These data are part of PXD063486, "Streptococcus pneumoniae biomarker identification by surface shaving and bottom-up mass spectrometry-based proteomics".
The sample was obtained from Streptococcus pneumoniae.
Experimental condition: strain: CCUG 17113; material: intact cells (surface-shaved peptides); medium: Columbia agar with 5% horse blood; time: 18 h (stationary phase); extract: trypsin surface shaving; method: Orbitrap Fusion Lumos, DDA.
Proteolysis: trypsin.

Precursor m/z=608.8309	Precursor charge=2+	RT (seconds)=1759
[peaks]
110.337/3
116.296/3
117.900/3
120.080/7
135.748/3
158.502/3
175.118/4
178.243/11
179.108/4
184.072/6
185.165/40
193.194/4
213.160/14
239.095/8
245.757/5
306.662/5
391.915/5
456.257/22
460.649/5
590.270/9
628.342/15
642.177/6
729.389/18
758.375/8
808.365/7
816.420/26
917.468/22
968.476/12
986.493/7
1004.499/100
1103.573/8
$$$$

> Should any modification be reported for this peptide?
Nope.

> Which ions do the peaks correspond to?
| m/z | ion |
|---|---|
| 175.118 | y1 |
| 185.165 | a2 |
| 213.160 | b2 |
| 456.257 | y4 |
| 628.342 | y6 |
| 729.389 | y7 |
| 816.420 | y8 |
| 917.468 | y9 |
| 986.493 | y10-H2O |
| 1004.499 | y10 |
| 1103.573 | y11 |

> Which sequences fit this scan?
1. IVSTSTTAPSPR (confidence 0.99)